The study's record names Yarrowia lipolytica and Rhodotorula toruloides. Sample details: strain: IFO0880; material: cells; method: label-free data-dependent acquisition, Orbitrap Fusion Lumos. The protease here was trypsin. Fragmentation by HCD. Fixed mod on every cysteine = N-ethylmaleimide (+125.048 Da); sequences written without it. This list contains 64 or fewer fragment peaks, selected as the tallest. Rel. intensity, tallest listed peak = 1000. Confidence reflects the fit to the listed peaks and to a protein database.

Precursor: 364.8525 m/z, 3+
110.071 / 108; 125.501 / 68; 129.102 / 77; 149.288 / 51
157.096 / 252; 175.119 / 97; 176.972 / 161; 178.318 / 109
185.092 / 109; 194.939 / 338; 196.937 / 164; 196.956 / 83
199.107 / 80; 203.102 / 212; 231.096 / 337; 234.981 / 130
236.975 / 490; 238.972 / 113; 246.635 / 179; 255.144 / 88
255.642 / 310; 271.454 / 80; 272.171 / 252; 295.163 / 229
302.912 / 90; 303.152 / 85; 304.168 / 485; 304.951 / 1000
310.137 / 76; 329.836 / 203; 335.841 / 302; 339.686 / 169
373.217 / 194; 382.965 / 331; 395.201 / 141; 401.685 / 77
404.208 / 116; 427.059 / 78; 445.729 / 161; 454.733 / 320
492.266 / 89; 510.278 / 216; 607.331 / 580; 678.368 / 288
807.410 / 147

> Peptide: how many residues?
It contains 10 residues.

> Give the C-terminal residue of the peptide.
Residue: arginine (R).

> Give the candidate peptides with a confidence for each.
SPTEAPHTPR [0.99]

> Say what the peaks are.
607.331 is y5; 304.168 is y5^2; 231.096 is int(TE); 454.733 is y8^2; 255.642 is y4^2; 335.841 is y9^3; 678.368 is y6; 157.096 is a2; 272.171 is y2; 295.163 is y5-H2O^2; 510.278 is y4; 203.102 is int(TE-CO); 373.217 is y3; 246.635 is y4-H2O^2; 339.686 is y6^2; 445.729 is y8-H2O^2; 807.410 is y7; 395.201 is y7-H2O^2; 404.208 is y7^2; 185.092 is b2; 110.071 is Imm-H; 175.119 is y1; 492.266 is y4-H2O; 255.144 is y2-NH3; 199.107 is int(PT)